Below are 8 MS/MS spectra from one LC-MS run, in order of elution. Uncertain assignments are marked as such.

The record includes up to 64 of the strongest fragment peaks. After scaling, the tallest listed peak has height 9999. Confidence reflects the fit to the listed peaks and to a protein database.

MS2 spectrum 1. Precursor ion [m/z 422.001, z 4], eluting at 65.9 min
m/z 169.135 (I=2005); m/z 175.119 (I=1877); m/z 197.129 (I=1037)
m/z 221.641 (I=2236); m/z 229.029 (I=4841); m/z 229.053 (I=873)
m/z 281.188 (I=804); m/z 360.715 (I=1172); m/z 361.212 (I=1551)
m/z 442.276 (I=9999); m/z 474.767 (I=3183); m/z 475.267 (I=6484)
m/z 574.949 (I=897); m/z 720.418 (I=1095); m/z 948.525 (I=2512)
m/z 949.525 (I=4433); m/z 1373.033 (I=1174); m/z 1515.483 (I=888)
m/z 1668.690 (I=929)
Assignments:
| m/z | ion |
|---|---|
| 175.119 | y1 +R |
| 442.276 | y4 +PVA |
| 221.641 | y4++ |
| 720.418 | b7 |
| 360.715 | b7++ |
| 948.525 | b9 +LD |
| 474.767 | b9++ |
| 169.135 | internal VP-CO |
| 197.129 | internal VP |
Putative peptide: KGHAVNLLDVPVPVAR, probability 90%
Calculated mass: 1683.9784 Da
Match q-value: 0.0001

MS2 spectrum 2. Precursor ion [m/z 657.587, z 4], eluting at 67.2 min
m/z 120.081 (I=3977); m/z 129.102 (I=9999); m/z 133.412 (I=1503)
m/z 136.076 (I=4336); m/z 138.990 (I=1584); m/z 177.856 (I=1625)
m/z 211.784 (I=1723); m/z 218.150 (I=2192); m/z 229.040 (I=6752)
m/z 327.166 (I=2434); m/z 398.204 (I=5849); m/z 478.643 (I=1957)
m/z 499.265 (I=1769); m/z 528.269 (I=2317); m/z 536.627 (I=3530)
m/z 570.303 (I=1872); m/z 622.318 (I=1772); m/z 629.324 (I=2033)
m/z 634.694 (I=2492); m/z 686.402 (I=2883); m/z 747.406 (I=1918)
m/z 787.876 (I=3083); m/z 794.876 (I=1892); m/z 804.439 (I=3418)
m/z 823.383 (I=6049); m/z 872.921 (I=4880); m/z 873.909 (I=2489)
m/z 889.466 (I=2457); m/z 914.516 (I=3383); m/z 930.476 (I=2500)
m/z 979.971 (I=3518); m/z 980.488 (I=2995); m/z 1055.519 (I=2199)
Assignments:
| m/z | ion |
|---|---|
| 787.876 | y12++ |
| 823.383 | y13++ +A |
| 872.921 | y14++ +V |
| 979.971 | y16++ +TI |
| 499.265 | b5 |
| 570.303 | b6 +A |
| 120.081 | immonium F |
| 136.076 | immonium Y |
Putative peptide: KNAGQAVTIVAQYRPEEYSRFEA, probability 90%
Calculated mass: 2626.3140 Da
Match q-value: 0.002

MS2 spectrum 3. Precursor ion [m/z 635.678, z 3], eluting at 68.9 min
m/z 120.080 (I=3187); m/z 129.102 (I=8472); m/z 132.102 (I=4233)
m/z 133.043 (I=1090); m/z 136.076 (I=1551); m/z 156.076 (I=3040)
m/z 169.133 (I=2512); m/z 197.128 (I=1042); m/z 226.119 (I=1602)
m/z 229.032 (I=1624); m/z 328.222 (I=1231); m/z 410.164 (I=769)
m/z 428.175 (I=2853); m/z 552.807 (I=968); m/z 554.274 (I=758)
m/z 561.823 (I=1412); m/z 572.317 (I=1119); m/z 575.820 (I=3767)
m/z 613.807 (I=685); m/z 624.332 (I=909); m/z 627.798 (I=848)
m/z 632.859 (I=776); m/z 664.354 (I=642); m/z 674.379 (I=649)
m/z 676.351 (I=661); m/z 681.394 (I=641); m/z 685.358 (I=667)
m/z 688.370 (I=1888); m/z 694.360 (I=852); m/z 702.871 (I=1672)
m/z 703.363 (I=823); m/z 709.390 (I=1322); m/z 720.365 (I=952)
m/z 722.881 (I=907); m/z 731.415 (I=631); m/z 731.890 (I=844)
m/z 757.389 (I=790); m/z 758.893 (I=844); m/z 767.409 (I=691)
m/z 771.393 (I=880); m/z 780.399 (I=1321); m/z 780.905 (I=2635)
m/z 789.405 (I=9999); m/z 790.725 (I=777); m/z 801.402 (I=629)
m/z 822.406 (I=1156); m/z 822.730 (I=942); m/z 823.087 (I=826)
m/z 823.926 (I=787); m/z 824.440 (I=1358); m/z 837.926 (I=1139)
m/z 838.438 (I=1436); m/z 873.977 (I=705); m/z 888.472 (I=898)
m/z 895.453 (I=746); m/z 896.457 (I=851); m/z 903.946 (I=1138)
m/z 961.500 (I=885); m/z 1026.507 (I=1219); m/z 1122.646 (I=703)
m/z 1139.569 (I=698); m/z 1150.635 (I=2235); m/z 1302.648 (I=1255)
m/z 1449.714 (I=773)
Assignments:
| m/z | ion |
|---|---|
| 132.102 | y1 +L |
| 328.222 | y3 +PV |
| 1150.635 | b9 |
| 575.820 | b9++ |
| 688.370 | b11++ +PQ |
| 731.890 | b12++ +S |
| 789.405 | b13++ +D |
| 837.926 | b14++ +P |
| 722.881 | b12-H2O++ |
| 780.399 | b13-H2O++ |
| 1122.646 | a9 |
| 428.175 | internal PQSD |
| 120.080 | immonium F |
| 136.076 | immonium Y |
Putative peptide: KFYLQNRSLPQSDPVL, probability 90%
Calculated mass: 1904.0156 Da
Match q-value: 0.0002

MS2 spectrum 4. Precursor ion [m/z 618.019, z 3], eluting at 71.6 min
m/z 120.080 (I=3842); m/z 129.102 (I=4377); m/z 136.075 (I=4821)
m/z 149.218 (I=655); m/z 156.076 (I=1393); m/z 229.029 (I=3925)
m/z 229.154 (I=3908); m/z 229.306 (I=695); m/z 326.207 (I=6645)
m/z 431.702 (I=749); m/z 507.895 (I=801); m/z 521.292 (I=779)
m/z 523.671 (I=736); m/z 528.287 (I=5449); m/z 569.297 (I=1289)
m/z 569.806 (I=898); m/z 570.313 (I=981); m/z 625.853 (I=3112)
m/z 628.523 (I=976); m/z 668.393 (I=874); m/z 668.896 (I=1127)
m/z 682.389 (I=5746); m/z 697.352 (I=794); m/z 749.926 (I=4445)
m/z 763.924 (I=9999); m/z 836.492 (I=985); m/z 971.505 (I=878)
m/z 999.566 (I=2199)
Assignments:
| m/z | ion |
|---|---|
| 229.154 | y2 +PL |
| 326.207 | y3 +P |
| 528.287 | b4 |
| 625.853 | b10++ |
| 682.389 | b11++ +L |
| 763.924 | b12++ +Y |
| 120.080 | b2-H2O++ |
| 136.075 | immonium Y |
Putative peptide: KQRDPRLNEILYPPL, probability 90%
Calculated mass: 1851.0367 Da
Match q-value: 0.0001

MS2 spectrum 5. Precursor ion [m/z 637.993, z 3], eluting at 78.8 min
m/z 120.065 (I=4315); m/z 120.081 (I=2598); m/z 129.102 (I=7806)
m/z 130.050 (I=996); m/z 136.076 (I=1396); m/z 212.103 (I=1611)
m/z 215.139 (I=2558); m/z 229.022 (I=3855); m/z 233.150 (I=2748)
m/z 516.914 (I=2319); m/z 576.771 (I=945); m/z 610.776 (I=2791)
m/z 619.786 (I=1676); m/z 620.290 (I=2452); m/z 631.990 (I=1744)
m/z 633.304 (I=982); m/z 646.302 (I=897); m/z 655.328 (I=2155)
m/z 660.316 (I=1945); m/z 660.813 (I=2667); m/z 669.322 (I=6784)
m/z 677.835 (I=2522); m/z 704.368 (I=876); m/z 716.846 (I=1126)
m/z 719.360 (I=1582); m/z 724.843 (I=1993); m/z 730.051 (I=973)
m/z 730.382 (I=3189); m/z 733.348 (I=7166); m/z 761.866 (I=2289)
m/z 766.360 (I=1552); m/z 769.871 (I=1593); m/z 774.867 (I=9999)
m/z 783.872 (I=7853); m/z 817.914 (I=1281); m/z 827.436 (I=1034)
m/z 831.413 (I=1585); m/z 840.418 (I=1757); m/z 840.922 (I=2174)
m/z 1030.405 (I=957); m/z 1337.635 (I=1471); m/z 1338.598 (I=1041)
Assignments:
| m/z | ion |
|---|---|
| 120.065 | y1 +T |
| 233.150 | y2 +L |
| 619.786 | b11++ |
| 1337.635 | b12 +V |
| 669.322 | b12++ |
| 733.348 | b13++ +Q |
| 783.872 | b14++ +T |
| 840.418 | b15++ +L |
| 215.139 | y2-H2O |
| 610.776 | b11-H2O++ |
| 660.316 | b12-H2O++ |
| 660.813 | b12-NH3++ |
| 724.843 | b13-NH3++ |
| 774.867 | b14-H2O++ |
| 831.413 | b15-H2O++ |
| 631.990 | parent-H2O+++ |
| 136.076 | immonium Y |
| 620.290 | b11++ iso1 |
| 840.922 | b15++ iso1 |
Putative peptide: KTDDYGRDLSSVQTLLT, probability 90%
Calculated mass: 1910.9585 Da
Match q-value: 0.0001

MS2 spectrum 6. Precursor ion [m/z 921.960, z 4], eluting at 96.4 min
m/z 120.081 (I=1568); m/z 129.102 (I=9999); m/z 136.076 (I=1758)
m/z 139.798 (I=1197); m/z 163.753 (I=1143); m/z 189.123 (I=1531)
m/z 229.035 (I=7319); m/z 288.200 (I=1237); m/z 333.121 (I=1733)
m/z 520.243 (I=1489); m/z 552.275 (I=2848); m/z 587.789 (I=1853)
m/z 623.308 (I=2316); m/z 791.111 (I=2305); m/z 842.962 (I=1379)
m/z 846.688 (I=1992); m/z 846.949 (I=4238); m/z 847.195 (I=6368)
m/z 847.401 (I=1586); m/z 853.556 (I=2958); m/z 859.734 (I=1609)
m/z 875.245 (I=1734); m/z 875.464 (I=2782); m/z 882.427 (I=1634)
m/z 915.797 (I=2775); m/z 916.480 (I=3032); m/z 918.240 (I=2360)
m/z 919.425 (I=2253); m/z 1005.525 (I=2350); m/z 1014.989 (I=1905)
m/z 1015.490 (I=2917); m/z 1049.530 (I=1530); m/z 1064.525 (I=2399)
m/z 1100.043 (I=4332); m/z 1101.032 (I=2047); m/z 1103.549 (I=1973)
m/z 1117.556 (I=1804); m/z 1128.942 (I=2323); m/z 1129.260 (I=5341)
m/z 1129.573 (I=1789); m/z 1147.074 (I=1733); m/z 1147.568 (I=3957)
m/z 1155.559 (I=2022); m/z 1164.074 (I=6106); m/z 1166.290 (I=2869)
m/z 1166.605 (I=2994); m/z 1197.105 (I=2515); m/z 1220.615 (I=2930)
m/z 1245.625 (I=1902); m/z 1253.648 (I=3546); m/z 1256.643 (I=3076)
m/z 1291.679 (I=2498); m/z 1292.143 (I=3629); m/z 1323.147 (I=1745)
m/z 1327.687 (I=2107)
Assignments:
| m/z | ion |
|---|---|
| 1014.989 | y18++ |
| 1064.525 | y19++ +V |
| 1100.043 | y20++ +A |
| 1164.074 | y21++ +Q |
| 1220.615 | y22++ +L |
| 919.425 | b8 |
| 1103.549 | b10 +LA |
| 552.275 | b10++ |
| 1245.625 | b12 +AA |
| 1155.559 | y21-NH3++ |
| 1015.490 | b9-NH3 |
Putative peptide: KLEETSAC[Carbamidomethyl]LAAALQAVEEKIRQEDAQGPRDSAAE, probability 60%; alternatively another sequence or form, probability 40%

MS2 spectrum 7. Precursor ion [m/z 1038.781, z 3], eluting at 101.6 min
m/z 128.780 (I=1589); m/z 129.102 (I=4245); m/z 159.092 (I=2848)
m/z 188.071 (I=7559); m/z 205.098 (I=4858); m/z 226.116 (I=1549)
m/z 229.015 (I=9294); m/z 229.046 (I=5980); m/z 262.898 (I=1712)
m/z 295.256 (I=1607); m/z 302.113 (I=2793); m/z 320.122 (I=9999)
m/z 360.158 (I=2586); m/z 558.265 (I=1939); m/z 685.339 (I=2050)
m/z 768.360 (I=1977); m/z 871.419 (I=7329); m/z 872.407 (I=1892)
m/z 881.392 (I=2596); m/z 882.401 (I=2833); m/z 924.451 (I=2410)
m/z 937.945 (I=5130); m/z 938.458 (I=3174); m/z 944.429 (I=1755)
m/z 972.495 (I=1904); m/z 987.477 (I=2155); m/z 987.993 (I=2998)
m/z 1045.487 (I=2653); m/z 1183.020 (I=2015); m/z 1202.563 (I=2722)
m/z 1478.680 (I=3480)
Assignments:
| m/z | ion |
|---|---|
| 205.098 | y1 +W |
| 320.122 | y2 +D |
| 685.339 | b6 |
| 871.419 | b8 +AD |
| 558.265 | b10++ +PF |
| 1202.563 | b11 +S |
| 1478.680 | b13 +FE |
| 768.360 | b14++ +G |
| 881.392 | b16++ +PE |
| 937.945 | b17++ +I |
| 987.477 | b18++ +V |
| 302.113 | y2-H2O |
| 872.407 | b16-H2O++ |
| 360.158 | internal DPF |
| 159.092 | immonium W |
Putative peptide: KSEPDKADPFSFEGPEIVDC[Carbamidomethyl]DGC[Carbamidomethyl]TIDW, probability 90%
Calculated mass: 3113.3270 Da
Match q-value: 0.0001

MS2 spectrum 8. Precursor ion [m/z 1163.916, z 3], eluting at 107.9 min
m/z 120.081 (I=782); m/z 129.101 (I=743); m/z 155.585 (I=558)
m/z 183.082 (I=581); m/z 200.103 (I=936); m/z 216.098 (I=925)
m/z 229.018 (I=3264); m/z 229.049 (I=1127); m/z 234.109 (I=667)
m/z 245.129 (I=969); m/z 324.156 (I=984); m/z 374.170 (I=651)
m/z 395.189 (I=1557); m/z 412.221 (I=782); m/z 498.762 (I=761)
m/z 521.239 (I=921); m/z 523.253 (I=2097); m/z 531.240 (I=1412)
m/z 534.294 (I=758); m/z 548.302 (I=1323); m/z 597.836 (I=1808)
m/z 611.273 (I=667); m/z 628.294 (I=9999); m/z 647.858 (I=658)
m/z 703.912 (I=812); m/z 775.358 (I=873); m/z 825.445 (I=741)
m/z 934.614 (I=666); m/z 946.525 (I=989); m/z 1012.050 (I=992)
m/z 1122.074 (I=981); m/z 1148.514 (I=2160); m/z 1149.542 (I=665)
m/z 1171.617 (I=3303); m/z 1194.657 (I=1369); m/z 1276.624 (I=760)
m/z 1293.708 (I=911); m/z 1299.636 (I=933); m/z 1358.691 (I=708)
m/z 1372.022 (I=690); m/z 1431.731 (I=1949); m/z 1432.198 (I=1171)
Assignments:
| m/z | ion |
|---|---|
| 234.109 | y2 +QS |
| 531.240 | y5 +PEA |
| 628.294 | y6 +P |
| 775.358 | y7 +F |
| 1148.514 | y10 +PFE |
| 498.762 | b9++ |
| 548.302 | b10++ +V |
| 1194.657 | b11 +V |
| 597.836 | b11++ |
| 1293.708 | b12 +V |
| 703.912 | b13++ +L |
| 825.445 | b15++ +EN |
| 946.525 | b17++ +EL |
| 1012.050 | b18++ +M |
| 1122.074 | b20++ +YG |
| 1171.617 | b21++ +V |
| 1431.731 | b25++ |
| 216.098 | y2-H2O |
| 611.273 | y6-NH3 |
| 200.103 | internal AQ |
| 245.129 | internal PF |
| 324.156 | internal PPE |
| 374.170 | internal PFE |
| 395.189 | internal PPEA |
| 521.239 | internal PFEF |
| 523.253 | internal PPEAQ |
| 120.081 | immonium F |
Putative peptide: KSAIRDNNPVVVLENELMYGVPFEFPPEAQS, probability 90%
Calculated mass: 3488.7286 Da
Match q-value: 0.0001

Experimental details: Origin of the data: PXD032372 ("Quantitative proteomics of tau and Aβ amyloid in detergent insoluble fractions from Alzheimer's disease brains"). The biological source of the sample is Homo sapiens. Conditions of this sample: material: frontal cortex; clinical group: Alzheimer's disease. enzyme=Lys-N. Acquisition details: instrument Orbitrap Eclipse, fragmentation HCD.